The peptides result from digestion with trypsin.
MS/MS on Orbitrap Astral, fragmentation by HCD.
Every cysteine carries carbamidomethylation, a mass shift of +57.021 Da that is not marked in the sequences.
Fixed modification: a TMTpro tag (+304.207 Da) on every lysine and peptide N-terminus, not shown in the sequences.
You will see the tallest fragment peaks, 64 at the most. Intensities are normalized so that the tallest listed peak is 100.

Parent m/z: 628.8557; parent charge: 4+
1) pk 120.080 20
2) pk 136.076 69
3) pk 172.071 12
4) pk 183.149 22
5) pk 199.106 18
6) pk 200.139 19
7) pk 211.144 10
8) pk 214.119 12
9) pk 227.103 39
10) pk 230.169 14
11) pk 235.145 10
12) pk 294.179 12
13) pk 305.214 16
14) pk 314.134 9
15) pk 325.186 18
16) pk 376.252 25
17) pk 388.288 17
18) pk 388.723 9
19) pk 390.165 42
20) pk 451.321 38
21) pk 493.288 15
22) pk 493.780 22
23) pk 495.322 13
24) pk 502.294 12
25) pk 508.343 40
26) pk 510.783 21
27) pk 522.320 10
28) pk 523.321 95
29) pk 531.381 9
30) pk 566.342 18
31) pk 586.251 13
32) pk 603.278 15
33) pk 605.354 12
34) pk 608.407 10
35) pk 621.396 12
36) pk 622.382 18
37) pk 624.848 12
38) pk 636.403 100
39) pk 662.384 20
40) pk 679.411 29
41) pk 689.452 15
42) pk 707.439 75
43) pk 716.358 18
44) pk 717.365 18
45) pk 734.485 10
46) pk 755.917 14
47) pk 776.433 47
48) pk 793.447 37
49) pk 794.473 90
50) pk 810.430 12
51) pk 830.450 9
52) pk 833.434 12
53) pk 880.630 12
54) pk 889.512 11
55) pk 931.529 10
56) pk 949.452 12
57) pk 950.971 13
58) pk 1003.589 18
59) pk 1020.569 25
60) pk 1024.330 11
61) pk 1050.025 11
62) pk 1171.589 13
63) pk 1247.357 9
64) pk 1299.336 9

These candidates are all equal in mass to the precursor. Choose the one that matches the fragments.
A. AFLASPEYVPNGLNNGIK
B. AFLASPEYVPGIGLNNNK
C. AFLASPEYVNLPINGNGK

Candidate C.

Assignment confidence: secure
Interpreted peaks:
- 636.403: b3
- 523.321: b2
- 794.473: b5
- 707.439: b4
- 136.076: Imm-Y
- 776.433: y5-NH3
- 390.165: internal-PEY
- 508.343: y2
- 227.103: internal-PE
- 451.321: y1
- 793.447: y5
- 679.411: y4
- 376.252: b1
- 1020.569: b7
- 183.149: internal-LP-CO
- 493.780: y7-NH3++
- 120.080: Imm-F
- 662.384: y4-NH3
- 716.358: internal-PEYVNL
- 622.382: y3
- 199.106: internal-PE-CO
- 1003.589: y7
- 325.186: internal-NLP
- 305.214: whole tag
- 603.278: internal-PEYVN
- 495.322: a2
- 502.294: y7++
- 605.354: y3-NH3
- 172.071: internal-NG
- 214.119: internal-VN
- 889.512: y6-NH3
- 211.144: internal-LP
- 608.407: a3
- 314.134: internal-SPE